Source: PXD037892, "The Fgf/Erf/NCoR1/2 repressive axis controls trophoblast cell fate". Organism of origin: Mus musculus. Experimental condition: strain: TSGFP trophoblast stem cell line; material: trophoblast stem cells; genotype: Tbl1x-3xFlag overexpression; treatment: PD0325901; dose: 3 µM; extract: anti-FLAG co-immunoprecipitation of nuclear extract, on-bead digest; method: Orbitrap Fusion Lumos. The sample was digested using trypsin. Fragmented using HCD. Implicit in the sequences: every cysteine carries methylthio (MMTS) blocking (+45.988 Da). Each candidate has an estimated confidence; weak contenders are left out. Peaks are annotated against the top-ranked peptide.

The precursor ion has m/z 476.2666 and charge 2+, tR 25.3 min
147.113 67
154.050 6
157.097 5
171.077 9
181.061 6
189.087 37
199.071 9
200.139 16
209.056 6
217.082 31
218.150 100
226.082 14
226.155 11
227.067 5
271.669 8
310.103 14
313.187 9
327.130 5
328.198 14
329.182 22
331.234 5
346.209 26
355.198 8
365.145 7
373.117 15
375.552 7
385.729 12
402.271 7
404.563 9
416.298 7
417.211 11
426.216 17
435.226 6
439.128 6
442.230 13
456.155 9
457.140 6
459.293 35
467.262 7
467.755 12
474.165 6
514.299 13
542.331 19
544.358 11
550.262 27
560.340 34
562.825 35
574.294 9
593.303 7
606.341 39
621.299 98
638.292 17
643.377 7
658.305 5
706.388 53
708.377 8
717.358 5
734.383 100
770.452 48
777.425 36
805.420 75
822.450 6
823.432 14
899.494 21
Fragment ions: 147.113 -> y1, 218.150 -> y2, 331.234 -> y3, 402.271 -> y4, 550.262 -> b4, 621.299 -> b5, 734.383 -> b6, 805.420 -> b7, 200.139 -> y2-H2O, 717.358 -> b6-NH3, 593.303 -> a5, 706.388 -> a6, 777.425 -> a7, 467.262 -> p-H2O^2, 467.755 -> p-NH3^2
Best match: RTYEAIAK, 98%
Chemical formula: C42H70N12O13; Error: +0.1 ppm; Backbone bonds with an ion: 4 of 7; Species: Mus musculus; Observed mass: 950.519 Da; Residues the ladder does not order: R1-E4
Probable second peptide in the scan: SESPKEPEQLRK, 3+, precursor 476.59. Ions: 217.082 -> b2, 416.298 -> y3, 544.358 -> y4, 658.305 -> b6, 770.452 -> y6, 899.494 -> y7